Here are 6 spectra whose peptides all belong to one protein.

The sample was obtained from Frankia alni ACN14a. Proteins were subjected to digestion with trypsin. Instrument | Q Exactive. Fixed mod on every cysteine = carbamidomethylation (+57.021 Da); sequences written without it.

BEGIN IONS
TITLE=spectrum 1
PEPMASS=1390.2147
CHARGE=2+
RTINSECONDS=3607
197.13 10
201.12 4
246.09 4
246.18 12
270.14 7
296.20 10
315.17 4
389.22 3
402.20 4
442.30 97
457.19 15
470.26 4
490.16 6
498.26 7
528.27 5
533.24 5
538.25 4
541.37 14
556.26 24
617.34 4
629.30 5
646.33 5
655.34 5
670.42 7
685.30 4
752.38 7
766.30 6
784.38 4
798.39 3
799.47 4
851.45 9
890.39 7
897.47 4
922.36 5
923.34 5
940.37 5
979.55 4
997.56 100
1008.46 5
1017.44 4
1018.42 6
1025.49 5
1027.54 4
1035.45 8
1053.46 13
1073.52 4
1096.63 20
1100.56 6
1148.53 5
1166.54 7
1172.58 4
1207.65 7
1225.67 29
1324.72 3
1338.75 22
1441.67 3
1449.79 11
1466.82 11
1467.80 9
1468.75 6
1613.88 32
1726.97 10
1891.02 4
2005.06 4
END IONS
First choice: ISSLNMEDYIFQIEVPTEEVPVVK
Chance of being right: 0.99
Peak annotations: [(197.13, "VP internal"), (201.12, "b(2)"), (246.09, "NM internal"), (246.18, "y(2)"), (270.14, "b(3)-H2O"), (296.20, "VPV internal"), (315.17, "SLN internal"), (389.22, "IFQ internal"), (402.20, "SSLN internal"), (442.30, "y(4)"), (457.19, "PTEE internal"), (470.26, "QIEV internal"), (490.16, "NMED internal"), (498.26, "b(5)-NH3"), (541.37, "y(5)"), (556.26, "PTEEV internal"), (629.30, "b(6)-NH3"), (646.33, "b(6)"), (670.42, "y(6)"), (799.47, "y(7)"), (890.39, "b(8)"), (979.55, "y(9)-H2O"), (997.56, "y(9)"), (1035.45, "b(9)-H2O"), (1053.46, "b(9)"), (1096.63, "y(10)"), (1148.53, "b(10)-H2O"), (1166.54, "b(10)"), (1207.65, "y(11)-H2O"), (1225.67, "y(11)"), (1338.75, "y(12)"), (1441.67, "b(12)"), (1449.79, "y(13)-NH3"), (1466.82, "y(13)"), (1613.88, "y(14)"), (1726.97, "y(15)"), (2005.06, "y(17)")]

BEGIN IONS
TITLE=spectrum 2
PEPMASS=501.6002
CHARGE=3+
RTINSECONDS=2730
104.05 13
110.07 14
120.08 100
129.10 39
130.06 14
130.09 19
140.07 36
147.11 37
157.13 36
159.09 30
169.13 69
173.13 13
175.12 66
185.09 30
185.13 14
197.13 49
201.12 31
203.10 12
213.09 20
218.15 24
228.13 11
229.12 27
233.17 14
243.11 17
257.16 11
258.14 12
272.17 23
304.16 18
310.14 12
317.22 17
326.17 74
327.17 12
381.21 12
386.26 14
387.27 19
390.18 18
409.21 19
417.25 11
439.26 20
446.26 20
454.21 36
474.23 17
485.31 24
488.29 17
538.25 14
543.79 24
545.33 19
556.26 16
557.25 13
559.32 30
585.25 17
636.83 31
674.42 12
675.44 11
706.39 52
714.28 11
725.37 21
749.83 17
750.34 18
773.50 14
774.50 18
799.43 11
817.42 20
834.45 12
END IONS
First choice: ETPVELQFNQVAK
Chance of being right: 0.99
Peak annotations: [(120.08, "F immonium"), (129.10, "y(1)-H2O"), (130.09, "y(1)-NH3"), (147.11, "y(1)"), (201.12, "y(2)-NH3"), (203.10, "a(2)"), (213.09, "b(2)-H2O"), (218.15, "y(2)"), (310.14, "b(3)-H2O"), (317.22, "y(3)"), (326.17, "PVE internal"), (390.18, "QFN internal"), (409.21, "b(4)-H2O"), (439.26, "PVEL internal"), (538.25, "b(5)-H2O"), (556.26, "b(5)"), (559.32, "y(5)"), (706.39, "y(6)"), (817.42, "y(7)-NH3"), (834.45, "y(7)")]

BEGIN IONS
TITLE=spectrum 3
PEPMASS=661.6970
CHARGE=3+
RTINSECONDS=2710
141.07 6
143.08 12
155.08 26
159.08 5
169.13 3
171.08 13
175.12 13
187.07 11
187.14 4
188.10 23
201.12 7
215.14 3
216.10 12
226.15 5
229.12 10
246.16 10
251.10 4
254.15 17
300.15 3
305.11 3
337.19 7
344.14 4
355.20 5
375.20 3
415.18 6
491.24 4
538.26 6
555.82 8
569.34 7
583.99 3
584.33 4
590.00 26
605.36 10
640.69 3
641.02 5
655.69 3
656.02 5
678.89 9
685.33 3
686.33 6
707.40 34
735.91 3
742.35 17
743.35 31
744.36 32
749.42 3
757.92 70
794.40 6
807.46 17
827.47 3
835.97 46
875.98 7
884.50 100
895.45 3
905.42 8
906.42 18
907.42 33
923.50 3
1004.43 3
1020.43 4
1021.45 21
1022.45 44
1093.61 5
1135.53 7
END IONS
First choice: NTPGVTGFVGLTNRPSPLR
Chance of being right: 0.99
Peak annotations: [(141.07, "TG-H2O internal"), (155.08, "PG internal"), (159.08, "TG internal"), (175.12, "y(1)"), (187.14, "LT-CO internal"), (188.10, "a(2)"), (201.12, "VT internal"), (215.14, "LT internal"), (216.10, "b(2)"), (254.15, "PGV internal"), (355.20, "TPGV internal"), (555.82, "y(10)++"), (569.34, "y(5)"), (590.00, "y(17)+++"), (605.36, "y(11)++"), (655.69, "precursor-H2O+++"), (656.02, "precursor-NH3+++"), (678.89, "y(12)++"), (707.40, "y(13)++"), (757.92, "y(14)++"), (807.46, "y(15)++"), (827.47, "y(16)-NH3++"), (835.97, "y(16)++"), (875.98, "y(17)-NH3++"), (884.50, "y(17)++"), (923.50, "y(8)-NH3"), (1093.61, "y(10)-NH3")]
Apparently also in the isolation window: ADIDYGFYEAR, 2+, precursor 660.30. Ions: b(2) 187.07, y(2) 246.16, b(3) 300.15, y(3) 375.20, b(4) 415.18, y(4) 538.26, y(5) 685.33, y(6) 742.35, y(7) 905.42

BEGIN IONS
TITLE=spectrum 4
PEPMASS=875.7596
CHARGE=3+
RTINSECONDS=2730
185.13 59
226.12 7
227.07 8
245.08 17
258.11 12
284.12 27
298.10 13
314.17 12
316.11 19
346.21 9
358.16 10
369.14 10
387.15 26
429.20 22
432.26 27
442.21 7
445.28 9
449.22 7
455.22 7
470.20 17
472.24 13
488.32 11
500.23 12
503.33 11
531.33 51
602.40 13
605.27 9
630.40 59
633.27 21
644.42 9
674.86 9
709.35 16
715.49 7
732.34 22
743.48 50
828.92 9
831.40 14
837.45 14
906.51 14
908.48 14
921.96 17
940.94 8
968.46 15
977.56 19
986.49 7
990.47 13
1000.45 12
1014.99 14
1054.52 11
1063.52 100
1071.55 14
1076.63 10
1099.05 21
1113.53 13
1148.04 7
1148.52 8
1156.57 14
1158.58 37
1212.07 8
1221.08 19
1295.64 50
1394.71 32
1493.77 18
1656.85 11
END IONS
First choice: AIEDAPGEWYVVHSYAGYENKVK
Chance of being right: 0.99
Peak annotations: [(185.13, "b(2)"), (226.12, "APG internal"), (227.07, "ED-H2O internal"), (245.08, "ED internal"), (284.12, "DAP internal"), (298.10, "EDA-H2O internal"), (314.17, "b(3)"), (316.11, "EDA internal"), (358.16, "IED internal"), (429.20, "b(4)"), (449.22, "WYV internal"), (470.20, "PGEW internal"), (472.24, "a(5)"), (488.32, "y(4)"), (500.23, "b(5)"), (633.27, "PGEWY internal"), (732.34, "PGEWYV internal"), (828.92, "y(14)++"), (837.45, "y(7)"), (908.48, "y(8)"), (921.96, "y(15)++"), (986.49, "y(16)++"), (1014.99, "y(17)++"), (1054.52, "y(9)-NH3"), (1063.52, "y(18)++"), (1071.55, "y(9)"), (1099.05, "y(19)++"), (1148.04, "y(20)-NH3++"), (1158.58, "y(10)"), (1212.07, "y(21)-H2O++"), (1221.08, "y(21)++"), (1295.64, "y(11)"), (1394.71, "y(12)"), (1493.77, "y(13)"), (1656.85, "y(14)")]

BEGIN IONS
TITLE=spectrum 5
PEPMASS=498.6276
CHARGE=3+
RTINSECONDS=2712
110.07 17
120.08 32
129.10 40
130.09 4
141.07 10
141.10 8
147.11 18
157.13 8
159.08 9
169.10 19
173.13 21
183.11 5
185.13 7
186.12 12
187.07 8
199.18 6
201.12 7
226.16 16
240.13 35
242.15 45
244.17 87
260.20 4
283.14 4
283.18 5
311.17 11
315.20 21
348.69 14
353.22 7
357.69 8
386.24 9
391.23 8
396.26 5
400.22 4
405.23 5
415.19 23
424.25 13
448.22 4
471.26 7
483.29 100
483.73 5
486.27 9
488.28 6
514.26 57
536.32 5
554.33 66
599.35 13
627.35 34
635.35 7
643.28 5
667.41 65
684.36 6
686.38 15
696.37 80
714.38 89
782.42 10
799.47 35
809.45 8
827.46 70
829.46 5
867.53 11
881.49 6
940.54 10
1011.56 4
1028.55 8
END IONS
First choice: REEVLSILAPAAPK
Chance of being right: 0.99
Peak annotations: [(129.10, "y(1)-H2O"), (130.09, "y(1)-NH3"), (141.10, "AP-CO internal"), (147.11, "y(1)"), (157.13, "LA-CO internal"), (169.10, "AP internal"), (173.13, "LS-CO internal"), (183.11, "LS-H2O internal"), (185.13, "LA internal"), (201.12, "LS internal"), (226.16, "y(2)-H2O"), (240.13, "APA internal"), (242.15, "y(5)++"), (244.17, "y(2)"), (311.17, "APAA internal"), (315.20, "y(3)"), (348.69, "b(6)-H2O++"), (353.22, "LAPA internal"), (357.69, "b(6)++"), (386.24, "y(4)"), (405.23, "b(7)-H2O++"), (415.19, "b(3)"), (483.29, "y(5)"), (486.27, "a(4)"), (514.26, "b(4)"), (554.33, "y(6)"), (599.35, "a(5)"), (627.35, "b(5)"), (667.41, "y(7)"), (686.38, "a(6)"), (696.37, "b(6)-H2O"), (714.38, "b(6)"), (799.47, "a(7)"), (809.45, "b(7)-H2O"), (827.46, "b(7)"), (867.53, "y(9)"), (940.54, "b(8)")]

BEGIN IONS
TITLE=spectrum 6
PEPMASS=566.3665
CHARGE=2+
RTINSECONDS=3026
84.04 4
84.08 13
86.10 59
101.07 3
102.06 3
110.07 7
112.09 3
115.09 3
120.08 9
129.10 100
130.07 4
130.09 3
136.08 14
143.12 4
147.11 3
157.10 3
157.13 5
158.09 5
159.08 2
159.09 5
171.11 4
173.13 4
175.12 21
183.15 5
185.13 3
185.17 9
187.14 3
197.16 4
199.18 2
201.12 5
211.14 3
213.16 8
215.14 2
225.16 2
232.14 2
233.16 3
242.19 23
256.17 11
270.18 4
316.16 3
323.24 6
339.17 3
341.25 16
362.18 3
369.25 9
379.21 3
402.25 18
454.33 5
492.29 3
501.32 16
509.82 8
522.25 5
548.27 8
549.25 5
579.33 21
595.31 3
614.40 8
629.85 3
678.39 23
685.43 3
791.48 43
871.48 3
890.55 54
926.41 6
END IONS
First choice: LKVLVSIFGR
Chance of being right: 0.99
Peak annotations: [(84.08, "K-NH3 immonium"), (86.10, "L/I immonium"), (112.09, "R-NH3 immonium"), (120.08, "F immonium"), (158.09, "y(1)-NH3"), (173.13, "SI-CO internal"), (175.12, "y(1)"), (185.17, "VL-CO internal"), (201.12, "SI internal"), (213.16, "VL internal"), (225.16, "b(2)-NH3"), (232.14, "y(2)"), (242.19, "b(2)"), (323.24, "b(3)-H2O"), (341.25, "b(3)"), (362.18, "y(3)-NH3"), (379.21, "y(3)"), (454.33, "b(4)"), (492.29, "y(4)"), (501.32, "y(9)-NH3++"), (509.82, "y(9)++"), (579.33, "y(5)"), (678.39, "y(6)"), (791.48, "y(7)"), (890.55, "y(8)")]

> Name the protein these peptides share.
Transcription termination/antitermination protein NusG (nusG, Q0RRT7).

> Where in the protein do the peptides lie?
AIEDAPGEWYVVHSYAGYENKVK (110-132), ISSLNMEDYIFQIEVPTEEVPVVK (139-162), NTPGVTGFVGLTNRPSPLR (194-212), REEVLSILAPAAPK (213-226), LKVLVSIFGR (268-277), ETPVELQFNQVAK (278-290).

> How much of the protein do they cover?
They cover 35% of the protein, 103 of its 291 residues.